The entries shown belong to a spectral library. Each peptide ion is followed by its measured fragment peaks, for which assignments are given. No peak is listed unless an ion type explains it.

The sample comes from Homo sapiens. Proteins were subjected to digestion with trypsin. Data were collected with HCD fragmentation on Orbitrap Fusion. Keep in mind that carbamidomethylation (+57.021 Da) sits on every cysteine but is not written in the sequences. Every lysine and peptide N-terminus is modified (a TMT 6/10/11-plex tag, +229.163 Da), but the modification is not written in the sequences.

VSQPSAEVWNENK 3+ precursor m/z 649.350
m=102.0551 i=0.061 imm(E), m=159.0917 i=0.499 imm(W),
m=201.0869 i=0.073 int. AE, m=230.1702 i=0.289 intact tag,
m=301.1292 i=0.048 int. WN, m=329.2382 i=0.069 b1+,
m=376.2755 i=0.281 y1+, m=385.1718 i=0.083 int. PSAE,
m=416.2701 i=0.077 b2+, m=451.7320 i=0.040 y5-NH3++,
m=473.2918 i=0.045 y2-NH3+, m=490.3189 i=0.457 y2+,
m=516.3372 i=0.046 a3+, m=526.3197 i=0.045 b3-H2O+,
m=544.3295 i=0.650 b3+, m=601.3508 i=0.083 y3-H2O+,
m=619.3621 i=0.376 y3+, m=643.6777 i=0.074 precursor-NH3+++,
m=710.4045 i=0.114 b5-H2O+, m=715.3939 i=0.029 y4-H2O+,
m=716.3782 i=0.137 y4-NH3+, m=728.4147 i=0.176 b5+,
m=733.4048 i=0.601 y4+, m=771.4618 i=0.045 a6+,
m=799.4523 i=0.283 b6+, m=900.4984 i=0.110 a7+,
m=902.4558 i=0.188 y5-NH3+, m=919.4849 i=0.418 y5+,
m=928.4945 i=1.000 b7+, m=999.5736 i=0.062 a8+,
m=1001.5209 i=0.031 y6-NH3+, m=1018.5550 i=0.047 y6+,
m=1027.5630 i=0.499 b8+, m=1213.6533 i=0.030 b9+
Assignment confidence: 99%